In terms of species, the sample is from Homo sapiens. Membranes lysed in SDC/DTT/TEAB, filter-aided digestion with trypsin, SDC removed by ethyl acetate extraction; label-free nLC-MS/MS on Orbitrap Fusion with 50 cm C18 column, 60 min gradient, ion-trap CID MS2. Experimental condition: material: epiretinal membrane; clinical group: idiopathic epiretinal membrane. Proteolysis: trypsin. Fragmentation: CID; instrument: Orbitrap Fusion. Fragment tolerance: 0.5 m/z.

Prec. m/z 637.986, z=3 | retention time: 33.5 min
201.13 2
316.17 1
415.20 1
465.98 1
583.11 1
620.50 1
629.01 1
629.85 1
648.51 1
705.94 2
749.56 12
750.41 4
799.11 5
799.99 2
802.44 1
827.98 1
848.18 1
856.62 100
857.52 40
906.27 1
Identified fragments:
b2 201.13
y12²⁺ 705.94
y13²⁺ 749.56
y14²⁺ 799.11
y15²⁺ 856.62
Peptide: TVDVSDMFSKPQSETLK, firm, 99%
Mods: none
Chemical formula: C82H134N20O30S
Monoisotopic mass: 1910.9295 Da
Intensity explained: 66%
Source protein: Collagen alpha-5(IV) chain (COL4A5, P29400)